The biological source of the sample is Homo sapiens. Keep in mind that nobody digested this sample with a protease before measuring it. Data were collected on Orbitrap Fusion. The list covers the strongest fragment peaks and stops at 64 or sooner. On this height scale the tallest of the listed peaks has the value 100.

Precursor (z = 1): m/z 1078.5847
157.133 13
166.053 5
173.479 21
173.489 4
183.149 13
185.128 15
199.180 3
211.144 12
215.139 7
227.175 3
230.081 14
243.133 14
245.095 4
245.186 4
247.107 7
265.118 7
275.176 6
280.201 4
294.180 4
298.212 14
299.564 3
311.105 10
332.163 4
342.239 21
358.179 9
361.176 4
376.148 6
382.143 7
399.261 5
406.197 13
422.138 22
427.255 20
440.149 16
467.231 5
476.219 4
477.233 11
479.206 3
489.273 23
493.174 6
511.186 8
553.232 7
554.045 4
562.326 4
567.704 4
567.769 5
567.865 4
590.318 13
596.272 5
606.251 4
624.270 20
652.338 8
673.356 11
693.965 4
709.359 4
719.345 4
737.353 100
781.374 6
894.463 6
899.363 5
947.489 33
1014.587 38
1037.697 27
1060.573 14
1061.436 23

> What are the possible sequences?
AIIEYM[+15.9949]PLL, 99%

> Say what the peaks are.
245.186: y2, 342.239: y3, 489.273: y4, 652.338: y5, 781.374: y6, 894.463: y7, 185.128: b2, 298.212: b3, 427.255: b4, 590.318: b5, 737.353: b6, 947.489: b8, 227.175: y2-H2O, 673.356: b6-CH4SO, 719.345: b6-H2O, 157.133: a2, 399.261: a4, 562.326: a5, 709.359: a6, 1014.587: precursor-CH4SO, 1060.573: precursor-H2O, 183.149: int PL-CO, 211.144: int PL, 215.139: int IE-CO, 243.133: int IE, 245.095: int M[+15.9949]P, 311.105: int YM[+15.9949], 358.179: int M[+15.9949]PL, 406.197: int IEY, 422.138: int EYM[+15.9949]-H2O, 440.149: int EYM[+15.9949], 553.232: int IEYM[+15.9949]

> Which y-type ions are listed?
y2, y3, y4, y5, y6 and y7.